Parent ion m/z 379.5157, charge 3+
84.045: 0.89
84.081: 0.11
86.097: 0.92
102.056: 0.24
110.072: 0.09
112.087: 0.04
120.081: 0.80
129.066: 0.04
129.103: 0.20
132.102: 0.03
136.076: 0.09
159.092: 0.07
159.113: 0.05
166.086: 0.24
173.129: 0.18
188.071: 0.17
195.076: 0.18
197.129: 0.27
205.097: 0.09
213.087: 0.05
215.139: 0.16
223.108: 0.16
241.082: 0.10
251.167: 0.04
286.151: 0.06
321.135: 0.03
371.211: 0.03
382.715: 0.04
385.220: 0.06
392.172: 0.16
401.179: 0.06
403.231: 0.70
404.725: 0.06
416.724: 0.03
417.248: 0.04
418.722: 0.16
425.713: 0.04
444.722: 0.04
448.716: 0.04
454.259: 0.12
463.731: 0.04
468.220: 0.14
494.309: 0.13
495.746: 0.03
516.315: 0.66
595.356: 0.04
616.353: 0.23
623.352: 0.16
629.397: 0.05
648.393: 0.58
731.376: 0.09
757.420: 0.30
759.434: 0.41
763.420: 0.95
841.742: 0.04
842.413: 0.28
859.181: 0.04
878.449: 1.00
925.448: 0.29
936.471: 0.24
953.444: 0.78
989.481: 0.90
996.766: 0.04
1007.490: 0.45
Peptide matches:
1) EEDDRRLGF - 0.99
Mods: none | Elemental formula: C47H73N15O18 | Mass error: -0.5 ppm | Share of listed intensity explained: 57% | Backbone bonds with an ion: 7 of 8 | Protein: E3 ubiquitin-protein ligase RNF139 (RNF139, Q8WU17) | Position in protein: 317-325 | Stretches of unproven order: none
Ions assigned:
84.045	Imm-E-H2O
86.097	Imm-L/I
102.056	a1
112.087	Imm-R-NH3
120.081	Imm-F
166.086	y1
205.097	y2-H2O
223.108	y2
241.082	b2-H2O
392.172	b6-H2O++
401.179	b6++
448.716	b7-H2O++
648.393	y5
763.420	y6
878.449	y7
953.444	b8-H2O
989.481	y8-H2O
1007.490	y8

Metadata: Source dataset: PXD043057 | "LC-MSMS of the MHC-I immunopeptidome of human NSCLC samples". The sample under study is from Homo sapiens. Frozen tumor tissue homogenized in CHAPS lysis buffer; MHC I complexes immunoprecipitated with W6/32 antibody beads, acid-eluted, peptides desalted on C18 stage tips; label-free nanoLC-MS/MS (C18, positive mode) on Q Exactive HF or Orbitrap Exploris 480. Take into account that no protease digestion was applied to these peptides.